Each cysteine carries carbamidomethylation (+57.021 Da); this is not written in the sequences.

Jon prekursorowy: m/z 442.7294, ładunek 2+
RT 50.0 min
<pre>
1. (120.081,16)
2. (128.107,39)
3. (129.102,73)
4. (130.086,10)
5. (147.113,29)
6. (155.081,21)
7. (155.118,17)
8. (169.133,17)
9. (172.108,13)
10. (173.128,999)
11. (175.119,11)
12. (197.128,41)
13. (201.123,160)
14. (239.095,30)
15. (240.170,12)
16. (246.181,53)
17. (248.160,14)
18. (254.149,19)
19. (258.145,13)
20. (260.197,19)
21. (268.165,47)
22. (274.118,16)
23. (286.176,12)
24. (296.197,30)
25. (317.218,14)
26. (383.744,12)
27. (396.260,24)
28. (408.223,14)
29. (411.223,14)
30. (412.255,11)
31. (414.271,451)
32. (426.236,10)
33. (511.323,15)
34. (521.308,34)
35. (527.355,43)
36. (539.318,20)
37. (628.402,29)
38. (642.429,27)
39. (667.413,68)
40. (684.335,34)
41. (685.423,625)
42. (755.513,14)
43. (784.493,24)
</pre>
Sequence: SISWYTK (prob. 0.90)
PTMs: none
Precursor error: +0.3 ppm
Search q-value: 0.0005
From protein: Extracellular protein SEL-1 and related proteins (A0A0F7SRE5)
Protein's organism: Phaffia rhodozyma
Observed mass: 883.444 Da
Order not shown by the fragments: S1-I2, S3-W4
Peaks accounted for:
- y1-H2O, 129.102
- y1-NH3, 130.086
- y1, 147.113
- a2, 173.128
- b2, 201.123
- y2, 248.160
- y3, 411.223
- y5, 684.335
Likely co-fragmented peptide: TVGTLPGLK, 2+, precursor 443.27. Ions: b3 258.145, y2 260.197, y3 317.218, y4 414.271, y5 527.355, y6 628.402, y7 685.423, y8 784.493

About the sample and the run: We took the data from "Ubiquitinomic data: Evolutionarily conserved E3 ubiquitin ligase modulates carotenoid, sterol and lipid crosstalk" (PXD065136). The sample was obtained from Phaffia rhodozyma. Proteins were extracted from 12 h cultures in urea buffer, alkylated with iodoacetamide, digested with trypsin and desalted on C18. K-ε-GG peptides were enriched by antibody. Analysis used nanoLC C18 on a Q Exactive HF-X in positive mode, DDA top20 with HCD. Experimental condition: strain: CBS 6938; material: cells; time: 12 h culture; extract: K-ε-GG ubiquitin remnant peptide enrichment. Peptides were generated by digestion with trypsin. Setup: Q Exactive HF-X, HCD.